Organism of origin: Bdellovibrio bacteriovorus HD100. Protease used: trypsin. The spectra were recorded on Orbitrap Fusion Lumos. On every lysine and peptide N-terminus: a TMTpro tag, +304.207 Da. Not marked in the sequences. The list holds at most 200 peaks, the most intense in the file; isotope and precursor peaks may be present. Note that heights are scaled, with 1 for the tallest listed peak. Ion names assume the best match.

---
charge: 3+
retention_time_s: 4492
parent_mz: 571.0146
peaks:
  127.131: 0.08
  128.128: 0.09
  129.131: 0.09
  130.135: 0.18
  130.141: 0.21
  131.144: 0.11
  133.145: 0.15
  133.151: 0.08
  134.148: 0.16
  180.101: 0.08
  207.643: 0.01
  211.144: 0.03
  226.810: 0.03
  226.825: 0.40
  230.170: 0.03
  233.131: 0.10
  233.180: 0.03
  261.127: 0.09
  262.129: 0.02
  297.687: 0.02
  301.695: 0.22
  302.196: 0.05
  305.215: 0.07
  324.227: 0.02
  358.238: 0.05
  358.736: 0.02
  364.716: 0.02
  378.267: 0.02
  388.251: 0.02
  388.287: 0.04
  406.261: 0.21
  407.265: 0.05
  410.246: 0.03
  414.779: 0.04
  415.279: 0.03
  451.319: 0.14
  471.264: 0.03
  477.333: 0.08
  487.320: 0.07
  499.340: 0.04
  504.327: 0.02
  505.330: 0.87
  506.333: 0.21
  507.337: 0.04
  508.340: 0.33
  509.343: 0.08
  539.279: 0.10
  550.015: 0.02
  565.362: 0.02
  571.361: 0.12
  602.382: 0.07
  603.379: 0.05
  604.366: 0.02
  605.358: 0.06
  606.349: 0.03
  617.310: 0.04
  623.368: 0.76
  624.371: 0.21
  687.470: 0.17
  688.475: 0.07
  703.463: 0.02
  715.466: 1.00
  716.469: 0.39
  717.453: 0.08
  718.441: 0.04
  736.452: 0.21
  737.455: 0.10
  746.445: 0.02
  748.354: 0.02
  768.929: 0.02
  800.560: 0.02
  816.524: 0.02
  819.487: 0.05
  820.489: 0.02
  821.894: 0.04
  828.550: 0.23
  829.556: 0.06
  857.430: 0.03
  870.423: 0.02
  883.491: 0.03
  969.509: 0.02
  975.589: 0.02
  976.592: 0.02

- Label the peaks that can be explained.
  451.319	y1 +K
508.340	y2 +G
623.368	y3 +D
736.452	y4 +I
883.491	y5 +M[+15.9949]
406.261	b1 +T
505.330	b2 +V
602.382	b3 +P
715.466	b4 +I
828.550	b5 +I
975.589	b6 +M[+15.9949]
605.358	y3-H2O
718.441	y4-H2O
819.487	y5-CH4SO
487.320	b2-H2O
378.267	a1
477.333	a2
687.470	a4
800.560	a5
211.144	int. PI
233.131	int. IM[+15.9949]-CO
261.127	int. IM[+15.9949]
324.227	int. PII
471.264	int. PIIM[+15.9949]
305.215	intact tag
127.131	reporter
128.128	reporter
129.131	reporter
130.135	reporter
130.141	reporter
131.144	reporter
133.145	reporter
133.151	reporter
134.148	reporter
262.129	int. IM[+15.9949] 13C
407.265	b1 13C
506.333	b2 13C
507.337	b2 13C2
509.343	y2 13C
624.371	y3 13C
688.475	a4 13C
716.469	b4 13C
737.455	y4 13C
820.489	y5-CH4SO 13C
829.556	b5 13C
976.592	b6 13C

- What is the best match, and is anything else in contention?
  TVPIIM[+15.9949]IDGK
Posterior probability: 99%
Also possible: none found

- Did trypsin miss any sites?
  Missed cleavages: none.

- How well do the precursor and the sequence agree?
  The mass error is -1.6 ppm, as the calculated m/z is 571.0155.

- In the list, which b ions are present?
  b1, b2, b3, b4, b5 and b6.

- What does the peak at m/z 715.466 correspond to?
  m/z 715.466 is labelled b4, which refers to the first 4 residues (TVPI), charge 1+.